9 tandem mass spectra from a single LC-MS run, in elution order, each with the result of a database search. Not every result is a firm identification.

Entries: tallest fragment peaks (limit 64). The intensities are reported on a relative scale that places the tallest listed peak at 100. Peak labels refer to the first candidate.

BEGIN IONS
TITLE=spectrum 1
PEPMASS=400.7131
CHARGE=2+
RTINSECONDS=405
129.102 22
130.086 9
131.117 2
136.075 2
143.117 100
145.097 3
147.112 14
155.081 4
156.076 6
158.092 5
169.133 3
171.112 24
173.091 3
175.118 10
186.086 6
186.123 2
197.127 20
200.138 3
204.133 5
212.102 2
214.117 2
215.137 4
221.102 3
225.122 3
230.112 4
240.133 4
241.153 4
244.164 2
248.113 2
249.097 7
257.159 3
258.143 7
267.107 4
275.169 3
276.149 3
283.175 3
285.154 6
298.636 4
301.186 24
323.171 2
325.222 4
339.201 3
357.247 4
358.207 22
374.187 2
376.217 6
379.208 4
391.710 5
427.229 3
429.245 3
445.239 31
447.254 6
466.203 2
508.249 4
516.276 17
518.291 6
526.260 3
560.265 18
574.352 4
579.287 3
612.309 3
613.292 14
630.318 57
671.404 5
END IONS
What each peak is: 147.112 [y1], 204.133 [y2], 301.186 [y3], 358.207 [y4], 445.239 [y5], 516.276 [y6], 630.318 [y7], 171.112 [b2], 285.154 [b3], 129.102 [y1-18], 130.086 [y1-17], 186.123 [y2-18], 283.175 [y3-18], 427.229 [y5-18], 214.117 [y5-18^2], 612.309 [y7-18], 613.292 [y7-17], 579.287 [b7-18], 143.117 [a2], 257.159 [a3], 391.710 [parent-18^2], 155.081 [internal GP], 158.092 [internal NA-28], 186.086 [internal NA], 212.102 [internal GPG]
Peptide: AVNASGPGK
How sure: 99%
Theoretical neutral mass: 799.4188 Da
Explained intensity: 68%
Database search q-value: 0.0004
Protein: Myomesin 2 (Myom2, Q14BI5)
Position in protein: 889-897

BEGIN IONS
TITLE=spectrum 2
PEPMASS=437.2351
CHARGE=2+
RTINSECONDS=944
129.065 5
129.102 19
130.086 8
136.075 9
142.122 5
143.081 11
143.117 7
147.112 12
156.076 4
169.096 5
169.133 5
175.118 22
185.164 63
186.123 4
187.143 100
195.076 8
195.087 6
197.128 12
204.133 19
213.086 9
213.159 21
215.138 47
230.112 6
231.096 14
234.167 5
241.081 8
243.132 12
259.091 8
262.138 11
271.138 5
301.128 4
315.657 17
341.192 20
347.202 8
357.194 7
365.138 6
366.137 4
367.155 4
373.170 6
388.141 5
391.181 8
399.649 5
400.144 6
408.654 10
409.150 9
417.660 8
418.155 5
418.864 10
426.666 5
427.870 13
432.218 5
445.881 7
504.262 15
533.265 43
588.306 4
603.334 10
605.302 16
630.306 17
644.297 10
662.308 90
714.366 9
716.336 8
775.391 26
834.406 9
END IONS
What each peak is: 147.112 [y1], 262.138 [y2], 391.181 [y3], 504.262 [y4], 603.334 [y5], 143.081 [b2], 271.138 [b3], 129.102 [y1-18], 130.086 [y1-17], 373.170 [y3-18], 714.366 [y6-17], 357.194 [y6-18^2]
Peptide: AAQVLEDK
How sure: 90%
Theoretical neutral mass: 872.4603 Da
Explained intensity: 14%
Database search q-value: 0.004
Protein: Calsequestrin-1 (Casq1, O09165)
Position in protein: 95-102

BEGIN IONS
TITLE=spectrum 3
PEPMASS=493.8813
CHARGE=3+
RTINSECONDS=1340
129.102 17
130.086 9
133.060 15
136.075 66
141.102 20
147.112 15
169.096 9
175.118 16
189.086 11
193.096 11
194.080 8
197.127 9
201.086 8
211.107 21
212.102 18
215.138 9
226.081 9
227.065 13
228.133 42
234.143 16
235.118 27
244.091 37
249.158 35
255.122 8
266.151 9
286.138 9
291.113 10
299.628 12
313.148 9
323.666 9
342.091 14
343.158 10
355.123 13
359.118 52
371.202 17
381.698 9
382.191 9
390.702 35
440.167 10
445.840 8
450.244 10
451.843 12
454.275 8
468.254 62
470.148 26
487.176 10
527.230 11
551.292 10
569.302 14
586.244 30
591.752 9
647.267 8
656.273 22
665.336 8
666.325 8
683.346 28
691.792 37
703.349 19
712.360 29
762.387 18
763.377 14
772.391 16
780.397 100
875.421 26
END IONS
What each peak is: 175.118 [y1], 266.151 [y4^2], 323.666 [y5^2], 527.230 [y8^2], 591.752 [y9^2], 656.273 [y10^2], 691.792 [y11^2], 169.096 [b2], 647.267 [y10-18^2], 141.102 [a2], 136.075 [imm Y]
Peptide: PAEEYEDDAERR
How sure: 95%
Theoretical neutral mass: 1478.6274 Da
Explained intensity: 18%
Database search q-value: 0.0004
Protein: Titin (Ttn, A2ASS6)
Position in protein: 34085-34096

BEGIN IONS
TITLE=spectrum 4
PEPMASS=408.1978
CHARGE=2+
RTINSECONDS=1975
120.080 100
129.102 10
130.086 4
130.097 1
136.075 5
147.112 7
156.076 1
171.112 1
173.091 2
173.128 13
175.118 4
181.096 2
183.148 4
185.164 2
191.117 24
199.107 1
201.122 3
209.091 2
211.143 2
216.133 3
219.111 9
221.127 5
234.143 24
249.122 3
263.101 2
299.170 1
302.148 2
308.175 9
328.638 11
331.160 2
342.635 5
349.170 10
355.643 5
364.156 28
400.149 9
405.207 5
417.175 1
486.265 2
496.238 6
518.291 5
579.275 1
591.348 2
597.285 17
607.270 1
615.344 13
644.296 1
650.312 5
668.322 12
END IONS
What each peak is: 147.112 [y1], 234.143 [y2], 349.170 [y3], 496.238 [y4], 597.285 [y5], 668.322 [y6], 219.111 [b2], 129.102 [y1-18], 130.086 [y1-17], 216.133 [y2-18], 331.160 [y3-18], 579.275 [y5-18], 650.312 [y6-18], 302.148 [b3-18], 191.117 [a2], 173.091 [internal AT], 221.127 [internal TF-28], 249.122 [internal TF], 263.101 [internal FD], 120.080 [imm F]
Peptide: FATFDSK
How sure: 99%
Theoretical neutral mass: 814.3861 Da
Explained intensity: 64%
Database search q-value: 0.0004
Protein: Calsequestrin-1 (Casq1, O09165)
Position in protein: 211-217

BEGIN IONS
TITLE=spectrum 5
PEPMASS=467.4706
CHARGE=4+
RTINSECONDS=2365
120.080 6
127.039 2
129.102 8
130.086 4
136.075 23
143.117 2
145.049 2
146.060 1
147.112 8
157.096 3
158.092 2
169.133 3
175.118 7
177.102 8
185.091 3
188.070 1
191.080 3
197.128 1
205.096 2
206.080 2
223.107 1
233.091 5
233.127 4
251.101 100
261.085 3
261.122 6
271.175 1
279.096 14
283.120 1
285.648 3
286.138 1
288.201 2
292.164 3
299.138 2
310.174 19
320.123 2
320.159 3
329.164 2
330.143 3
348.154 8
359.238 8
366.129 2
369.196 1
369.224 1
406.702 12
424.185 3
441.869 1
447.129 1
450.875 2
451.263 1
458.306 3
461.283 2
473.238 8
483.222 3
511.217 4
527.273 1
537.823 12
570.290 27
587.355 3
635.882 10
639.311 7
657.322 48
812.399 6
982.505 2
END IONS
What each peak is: 147.112 [y1], 310.174 [y2], 251.101 [b2], 639.311 [b6], 129.102 [y1-18], 130.086 [y1-17], 292.164 [y2-18], 233.091 [b2-18], 320.123 [b3-18], 223.107 [a2], 136.075 [imm Y]
Peptide: SYSTVTTKC[Carbamidomethyl]HKC[Carbamidomethyl]TYK isolated at M+3
How sure: 30%

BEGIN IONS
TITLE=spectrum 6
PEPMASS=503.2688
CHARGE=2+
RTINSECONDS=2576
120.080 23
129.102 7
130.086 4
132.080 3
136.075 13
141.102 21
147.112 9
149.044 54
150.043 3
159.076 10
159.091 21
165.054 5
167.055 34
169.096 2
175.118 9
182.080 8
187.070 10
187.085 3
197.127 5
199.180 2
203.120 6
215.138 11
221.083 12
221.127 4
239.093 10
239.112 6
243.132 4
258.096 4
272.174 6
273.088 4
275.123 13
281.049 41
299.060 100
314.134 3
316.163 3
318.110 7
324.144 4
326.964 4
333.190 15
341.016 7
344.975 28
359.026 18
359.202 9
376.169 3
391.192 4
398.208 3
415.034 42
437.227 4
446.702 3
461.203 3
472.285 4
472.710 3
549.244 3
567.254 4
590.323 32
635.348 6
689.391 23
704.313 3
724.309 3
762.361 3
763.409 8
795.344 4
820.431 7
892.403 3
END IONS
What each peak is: 175.118 [y1], 359.202 [y3], 472.285 [y4], 635.348 [y5], 763.409 [y6], 243.132 [b2], 215.138 [a2], 136.075 [imm Y]
Peptide: LEQYLPSR
How sure: 75%

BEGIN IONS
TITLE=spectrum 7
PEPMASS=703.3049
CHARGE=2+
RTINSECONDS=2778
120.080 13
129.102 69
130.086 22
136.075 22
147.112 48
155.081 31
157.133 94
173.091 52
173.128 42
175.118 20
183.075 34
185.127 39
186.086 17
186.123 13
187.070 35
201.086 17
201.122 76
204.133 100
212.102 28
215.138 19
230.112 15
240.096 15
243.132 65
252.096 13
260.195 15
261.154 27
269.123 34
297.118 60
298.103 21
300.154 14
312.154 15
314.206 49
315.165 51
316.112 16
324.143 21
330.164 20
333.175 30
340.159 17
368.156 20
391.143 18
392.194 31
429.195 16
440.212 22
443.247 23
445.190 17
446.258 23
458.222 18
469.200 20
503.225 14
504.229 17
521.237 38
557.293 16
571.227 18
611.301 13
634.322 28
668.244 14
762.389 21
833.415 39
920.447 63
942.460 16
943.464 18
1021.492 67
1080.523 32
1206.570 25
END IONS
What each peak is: 147.112 [y1], 204.133 [y2], 333.175 [y3], 446.258 [y4], 185.127 [b2], 668.244 [b6], 129.102 [y1-18], 130.086 [y1-17], 186.123 [y2-18], 315.165 [y3-18], 557.293 [y5-18], 157.133 [a2], 300.154 [internal LEG], 429.195 [internal ELEG], 136.075 [imm Y]
Peptide: ALEESNYELEGK, carrying an aluminium ion in place of three protons (+23.958 Da) at an undetermined site
How sure: 90%

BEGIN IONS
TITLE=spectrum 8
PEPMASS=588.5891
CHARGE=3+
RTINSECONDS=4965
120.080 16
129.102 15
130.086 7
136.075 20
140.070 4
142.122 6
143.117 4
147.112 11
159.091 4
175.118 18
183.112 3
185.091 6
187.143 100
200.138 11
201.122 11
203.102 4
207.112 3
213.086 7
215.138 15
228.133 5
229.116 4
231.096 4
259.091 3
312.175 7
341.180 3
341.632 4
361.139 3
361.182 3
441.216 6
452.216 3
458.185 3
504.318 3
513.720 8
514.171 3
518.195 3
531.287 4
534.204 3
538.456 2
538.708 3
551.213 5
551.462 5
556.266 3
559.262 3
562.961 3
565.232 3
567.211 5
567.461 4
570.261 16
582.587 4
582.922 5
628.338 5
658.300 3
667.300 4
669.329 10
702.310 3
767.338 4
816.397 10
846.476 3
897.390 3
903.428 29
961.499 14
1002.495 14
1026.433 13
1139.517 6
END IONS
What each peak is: 147.112 [y1], 559.262 [y10^2], 667.300 [y12^2], 767.338 [y14^2], 231.096 [b2], 129.102 [y1-18], 130.086 [y1-17], 658.300 [y12-18^2], 213.086 [b2-18], 203.102 [a2], 582.587 [parent-18^3], 120.080 [imm F], 582.922 [parent-18^3+i]
Peptide: ETAETDTAEQVVASFK and a calcium ion in place of two protons (+37.947 Da), position not fixed by the fragments
How sure: 40%

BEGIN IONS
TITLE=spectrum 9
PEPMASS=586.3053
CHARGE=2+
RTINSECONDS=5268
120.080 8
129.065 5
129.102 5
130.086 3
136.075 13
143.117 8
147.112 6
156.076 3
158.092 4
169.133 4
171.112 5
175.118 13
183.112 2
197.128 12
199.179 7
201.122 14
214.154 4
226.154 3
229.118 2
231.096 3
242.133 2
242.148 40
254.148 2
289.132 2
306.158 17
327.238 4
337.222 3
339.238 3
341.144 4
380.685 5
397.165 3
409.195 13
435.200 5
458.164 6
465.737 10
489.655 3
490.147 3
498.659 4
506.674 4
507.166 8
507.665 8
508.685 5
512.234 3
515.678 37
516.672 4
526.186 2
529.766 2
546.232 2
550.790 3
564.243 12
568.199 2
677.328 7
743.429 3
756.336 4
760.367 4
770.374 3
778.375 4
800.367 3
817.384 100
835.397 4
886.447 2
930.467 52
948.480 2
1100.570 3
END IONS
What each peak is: none
Peptide: no reliable match

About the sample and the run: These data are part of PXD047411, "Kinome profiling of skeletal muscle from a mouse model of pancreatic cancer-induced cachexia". Sample origin: Mus musculus. The study examines how pancreatic cancer-induced cachexia changes the active kinome of skeletal muscle. Mice received orthotopic pancreatic cancer cells or a sham surgery. Quadriceps muscle was collected when tumour-bearing mice showed cachexia and was profiled by kinase inhibitor bead enrichment and LC-MS/MS. Sample conditions: strain: C57BL/6J; material: quadriceps muscle; extract: multiplexed kinase inhibitor bead enrichment. Peptides were generated by digestion with trypsin. Instrument used: Q Exactive HF. Fragmentation used: HCD.